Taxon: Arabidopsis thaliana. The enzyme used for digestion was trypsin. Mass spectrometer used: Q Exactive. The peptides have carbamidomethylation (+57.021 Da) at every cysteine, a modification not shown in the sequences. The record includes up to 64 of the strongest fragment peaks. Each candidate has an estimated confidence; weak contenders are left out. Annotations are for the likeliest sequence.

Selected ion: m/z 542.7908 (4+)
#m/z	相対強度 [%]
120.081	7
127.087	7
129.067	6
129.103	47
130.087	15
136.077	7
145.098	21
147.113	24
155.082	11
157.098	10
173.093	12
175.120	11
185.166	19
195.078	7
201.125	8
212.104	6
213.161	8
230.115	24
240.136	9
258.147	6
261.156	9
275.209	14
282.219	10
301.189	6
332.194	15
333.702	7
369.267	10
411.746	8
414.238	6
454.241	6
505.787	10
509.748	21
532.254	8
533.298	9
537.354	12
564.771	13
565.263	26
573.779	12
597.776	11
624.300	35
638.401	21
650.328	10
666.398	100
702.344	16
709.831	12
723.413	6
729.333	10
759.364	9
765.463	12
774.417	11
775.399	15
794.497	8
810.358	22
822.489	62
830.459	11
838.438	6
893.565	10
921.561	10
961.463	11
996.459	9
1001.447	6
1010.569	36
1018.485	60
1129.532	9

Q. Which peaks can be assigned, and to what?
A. {"147.113": "y1+ +K", "275.209": "y2+ +K", "533.298": "y4+ +EE", "775.399": "y6+ +NQ", "961.463": "y8+ +GE", "1018.485": "y9+ +G", "509.748": "y9++", "573.779": "y10++ +Q", "624.300": "y11++ +T", "702.344": "y13++ +GV", "213.161": "b2+ +VI", "369.267": "b3+ +R", "537.354": "b5+ +PA", "666.398": "b6+ +E", "333.702": "b6++", "765.463": "b7+ +V", "822.489": "b8+ +G", "411.746": "b8++", "921.561": "b9+ +V", "129.103": "y1-H2O+", "130.087": "y1-NH3+", "258.147": "y4-H2O++", "564.771": "y10-H2O++", "565.263": "y10-NH3++", "185.166": "a2+", "638.401": "a6+", "794.497": "a8+", "893.565": "a9+", "157.098": "internal-VG", "201.125": "internal-VT", "212.104": "internal-TQ-H2O", "230.115": "internal-TQ", "454.241": "internal-RPAE"}

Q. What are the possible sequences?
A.
- VIRPAEVGVTQGGENQEEKK (prob. 99%)

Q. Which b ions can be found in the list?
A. b2, b3, b5, b6, b7, b8 and b9.

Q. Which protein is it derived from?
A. GrpE protein homolog 2, mitochondrial (Mge2, Q8LB47), residues 304 to 323 (other genes whose proteins hold it: 2).

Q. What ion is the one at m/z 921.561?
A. What appears at m/z 921.561 is b9+, namely the first 9 residues (VIRPAEVGV), charge 1+.